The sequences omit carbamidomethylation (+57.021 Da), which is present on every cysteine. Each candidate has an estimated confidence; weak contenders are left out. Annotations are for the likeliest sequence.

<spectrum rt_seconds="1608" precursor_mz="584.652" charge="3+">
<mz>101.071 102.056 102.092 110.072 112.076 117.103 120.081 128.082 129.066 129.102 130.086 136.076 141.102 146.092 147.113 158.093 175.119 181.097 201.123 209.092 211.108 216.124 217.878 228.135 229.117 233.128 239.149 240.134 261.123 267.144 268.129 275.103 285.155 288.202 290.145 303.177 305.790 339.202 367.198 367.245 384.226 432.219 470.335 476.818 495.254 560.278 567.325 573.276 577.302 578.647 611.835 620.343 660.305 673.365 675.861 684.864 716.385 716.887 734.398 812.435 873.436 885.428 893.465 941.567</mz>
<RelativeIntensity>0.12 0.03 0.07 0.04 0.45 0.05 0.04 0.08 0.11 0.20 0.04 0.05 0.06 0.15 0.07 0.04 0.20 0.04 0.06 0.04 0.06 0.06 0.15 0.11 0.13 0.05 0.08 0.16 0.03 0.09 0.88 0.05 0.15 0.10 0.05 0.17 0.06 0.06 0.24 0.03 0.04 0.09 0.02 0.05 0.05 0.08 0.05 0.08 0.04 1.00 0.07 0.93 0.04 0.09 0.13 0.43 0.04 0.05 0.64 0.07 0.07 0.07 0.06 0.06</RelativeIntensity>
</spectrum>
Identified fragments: y1 175.119, y3 303.177, y4 432.219, y5 560.278, y6 673.365, y8 873.436, y11^2 620.343, y12^2 684.864, y13^2 734.398, y14^2 812.435, b2 285.155, b3 384.226, y1-17 158.093, y11-17^2 611.835, y12-18^2 675.861, b2-18 267.144, b2-17 268.129, b3-17 367.198, b4-18 495.254, b12-18^2 716.385, a1 101.071, precursor-18^3 578.647, GA internal 129.066, VE-28 internal 201.123, VE-18 internal 211.108, VE internal 229.117, PLR internal 367.245, PLRAE internal 567.325, immonium E 102.056, b12-18^2 isotope 716.887
Interpretation: QK[+27.9949]VEPLRAELQEGAR (55%) or [+27.9949]-QKVEPLRAELQEGAR (35%)
Protein match: Apolipoprotein A-I (APOA1, P02647)
Location: 141-155
Observed mass: 1750.934 Da

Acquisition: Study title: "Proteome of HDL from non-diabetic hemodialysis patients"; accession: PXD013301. The sample was obtained from Homo sapiens. Experimental condition: material: HDL from plasma; clinical group: hemodialysis, non-diabetic. The enzyme used for digestion was trypsin. Instrument: Q Exactive.